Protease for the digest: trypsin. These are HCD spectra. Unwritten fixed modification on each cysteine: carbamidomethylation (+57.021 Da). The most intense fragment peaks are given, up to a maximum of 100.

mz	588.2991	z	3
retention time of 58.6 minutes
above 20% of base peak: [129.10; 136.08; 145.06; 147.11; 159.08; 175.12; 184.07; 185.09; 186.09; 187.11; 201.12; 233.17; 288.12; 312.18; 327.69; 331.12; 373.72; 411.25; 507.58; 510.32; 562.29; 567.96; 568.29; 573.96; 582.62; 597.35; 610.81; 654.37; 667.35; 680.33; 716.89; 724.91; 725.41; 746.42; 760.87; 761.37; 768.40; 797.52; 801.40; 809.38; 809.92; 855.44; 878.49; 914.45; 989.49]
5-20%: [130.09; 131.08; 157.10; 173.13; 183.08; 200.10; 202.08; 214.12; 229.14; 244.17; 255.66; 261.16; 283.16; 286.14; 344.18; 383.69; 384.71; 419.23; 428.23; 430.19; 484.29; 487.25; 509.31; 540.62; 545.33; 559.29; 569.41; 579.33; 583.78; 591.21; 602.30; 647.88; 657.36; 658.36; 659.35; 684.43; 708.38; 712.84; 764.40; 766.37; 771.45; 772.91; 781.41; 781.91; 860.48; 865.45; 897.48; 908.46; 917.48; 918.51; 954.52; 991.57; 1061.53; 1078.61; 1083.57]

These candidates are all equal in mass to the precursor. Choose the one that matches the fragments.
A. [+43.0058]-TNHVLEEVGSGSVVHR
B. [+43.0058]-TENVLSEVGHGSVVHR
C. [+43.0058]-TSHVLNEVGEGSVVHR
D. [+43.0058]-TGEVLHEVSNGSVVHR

[+43.0058]-TGEVLHEVSNGSVVHR, candidate D. The b and y ion matches total 12 for A, 11 for B, 11 for C and 27 for D.

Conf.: 0.99
Annotated peaks: 175.12 = y_1; 312.18 = y_2; 411.25 = y_3; 510.32 = y_4; 255.66 = y_4++; 597.35 = y_5; 654.37 = y_6; 327.69 = y_6++; 768.40 = y_7; 384.71 = y_7++; 855.44 = y_8; 428.23 = y_8++; 954.52 = y_9; 1083.57 = y_10; 610.81 = y_11++; 667.35 = y_12++; 716.89 = y_13++; 781.41 = y_14++; 809.92 = y_15++; 145.06 = b_1; 202.08 = b_2; 331.12 = b_3; 430.19 = b_4; 680.33 = b_6; 809.38 = b_7; 908.46 = b_8; 583.78 = b_11++; 579.33 = y_5-H2O; 602.30 = y_11-NH3++; 708.38 = y_13-NH3++; 772.91 = y_14-NH3++; 801.40 = y_15-NH3++; 184.07 = b_2-H2O; 582.62 = p-NH3+++; 187.11 = internal VS; 286.14 = internal GEV; 781.91 = y_14++ 13C